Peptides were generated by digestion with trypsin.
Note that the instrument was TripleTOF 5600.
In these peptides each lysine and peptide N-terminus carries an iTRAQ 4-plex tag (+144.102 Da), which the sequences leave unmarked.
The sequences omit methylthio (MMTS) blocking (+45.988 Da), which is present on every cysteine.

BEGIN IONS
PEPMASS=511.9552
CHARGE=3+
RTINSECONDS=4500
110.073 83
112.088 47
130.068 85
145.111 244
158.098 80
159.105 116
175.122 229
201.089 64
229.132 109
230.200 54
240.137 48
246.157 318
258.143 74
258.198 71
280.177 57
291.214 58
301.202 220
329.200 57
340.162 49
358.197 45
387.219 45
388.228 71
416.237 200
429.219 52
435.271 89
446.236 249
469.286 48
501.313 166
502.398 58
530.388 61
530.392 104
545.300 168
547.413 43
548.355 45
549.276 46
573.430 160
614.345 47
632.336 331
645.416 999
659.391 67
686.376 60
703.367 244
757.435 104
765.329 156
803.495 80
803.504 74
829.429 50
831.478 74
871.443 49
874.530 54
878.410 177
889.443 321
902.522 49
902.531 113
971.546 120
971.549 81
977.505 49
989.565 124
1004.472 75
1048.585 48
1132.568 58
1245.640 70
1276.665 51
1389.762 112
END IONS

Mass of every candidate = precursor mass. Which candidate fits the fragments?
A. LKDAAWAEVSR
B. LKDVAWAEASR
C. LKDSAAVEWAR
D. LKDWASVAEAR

D (LKDWASVAEAR).

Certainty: 0.99
Fragment assignments:
imm. R-NH3	112.09
y1	175.12
y2-NH3	229.13
a1	230.20
y2	246.16
int ASV	258.14
b1	258.20
int KD	388.23
y4	446.24
a2	502.40
b2	530.39
y5	545.30
y6	632.34
b3	645.42
y7	703.37
y8-H2O	871.44
y8	889.44
b5	902.53
b6-H2O	971.55
b6	989.57
y9	1004.47
y10	1276.67